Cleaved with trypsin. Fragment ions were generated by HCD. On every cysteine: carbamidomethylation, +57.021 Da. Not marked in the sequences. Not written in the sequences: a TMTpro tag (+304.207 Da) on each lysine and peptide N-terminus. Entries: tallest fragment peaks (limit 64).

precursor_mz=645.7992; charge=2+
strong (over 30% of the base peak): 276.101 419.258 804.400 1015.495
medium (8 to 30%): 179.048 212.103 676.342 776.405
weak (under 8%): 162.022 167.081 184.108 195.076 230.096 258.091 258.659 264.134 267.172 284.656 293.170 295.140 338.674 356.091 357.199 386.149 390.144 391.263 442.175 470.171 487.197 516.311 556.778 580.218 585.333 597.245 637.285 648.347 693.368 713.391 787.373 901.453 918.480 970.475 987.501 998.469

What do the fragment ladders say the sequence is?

Precursor at m/z 645.7992 and 2+, hence neutral mass 1289.584 Da.

y ladder as read from the C-terminus, with water plus a proton (19.018) as the base:
y1 179.048: +160.030 = C(+57.02)
y2 276.101: +97.053 = P
y3 390.144: +114.043 = N
y4 487.197: +97.053 = P
How far from the last y ion to MH+? 803.39 = residues not identified by this step

The b series goes from the N-terminus, and its starting value is a proton (1.007):
b1 419.258: +418.251 = N with the terminal +304.21
b2 516.311: +97.053 = P
b3 676.342: +160.031 = C(+57.02)
b4 804.400: +128.058 = Q
b5 901.453: +97.053 = P
b6 1015.495: +114.042 = N
From the last b ion up to MH+ less water: 257.09 = a gap that could be C(+57.02) + P, or E + Q

NPCQPNPC, calculated mass 1289.582 Da, is the peptide that was matched.

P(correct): 0.99
Fragment matches: y1 179.048 | y2 276.101 | y3 390.144 | y4 487.197 | b1 419.258 | b2 516.311 | b3 676.342 | b4 804.400 | b5 901.453 | b6 1015.495 | y2-H2O 258.091 | y4-NH3 470.171 | b4-NH3 787.373 | b6-NH3 998.469 | a1 391.263 | a3 648.347 | a4 776.405 | a6 987.501 | prec-NH3(2+) 637.285 | int(PN-CO) 184.108 | int(PN) 212.103 | int(PCQ) 386.149 | int(PCQPN) 597.245